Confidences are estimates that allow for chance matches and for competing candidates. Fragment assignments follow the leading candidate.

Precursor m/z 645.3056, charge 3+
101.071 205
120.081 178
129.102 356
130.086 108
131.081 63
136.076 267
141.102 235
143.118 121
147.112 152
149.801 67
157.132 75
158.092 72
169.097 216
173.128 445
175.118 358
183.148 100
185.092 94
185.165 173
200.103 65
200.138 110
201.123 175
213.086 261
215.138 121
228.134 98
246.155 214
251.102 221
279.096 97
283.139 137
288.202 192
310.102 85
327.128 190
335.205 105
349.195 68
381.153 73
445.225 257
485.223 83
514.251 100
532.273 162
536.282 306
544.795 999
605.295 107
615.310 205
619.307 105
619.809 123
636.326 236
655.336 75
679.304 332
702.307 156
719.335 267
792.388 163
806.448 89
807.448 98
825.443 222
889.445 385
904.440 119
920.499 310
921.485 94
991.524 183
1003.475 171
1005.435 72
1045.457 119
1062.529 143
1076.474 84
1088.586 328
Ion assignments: 175.118: y1+; 288.202: y2+; 532.273: y4+; 679.304: y5+; 792.388: y6+; 889.445: y7+; 445.225: y7++; 1003.475: y8+; 605.295: b5+; 719.335: b6+; 1045.457: b9+; 158.092: y1-NH3+; 615.310: y5-CH4SO+; 825.443: y7-CH4SO+; 655.336: b6-CH4SO+; 702.307: b6-NH3+; 349.195: a3+; 327.128: int NPD
Candidates, best first:
1. KTM(+15.99)EVNPDNPIM(+15.99)DELR (prob. 99%)
Modified residues: oxidation on M3 and oxidation on M12
Elemental formula: C79H132N22O30S2
Calculated mass: 1932.8921 Da
Precursor mass error: +1.5 ppm
Intensity explained: 30%
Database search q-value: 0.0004
Protein: Histidine kinase/HSP90-like ATPase domain-containing protein (AXG93_4689s1050, A0A176WK91)
Order not shown by the fragments: K1-V5, P7-D8, D13-E14

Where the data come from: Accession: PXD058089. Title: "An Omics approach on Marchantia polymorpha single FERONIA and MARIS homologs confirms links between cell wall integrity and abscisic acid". The sample derives from Marchantia polymorpha. Experimental condition: run type: fraction series; material: thallus with rhizoids; pooled conditions: Tak-1, Tak-2, Mpfer-1, Mpmri-1; extract: strong cation exchange fractionation; fraction: SCX fraction 6. Enzyme: trypsin. Spectra from Q Exactive Plus, fragmentation method HCD.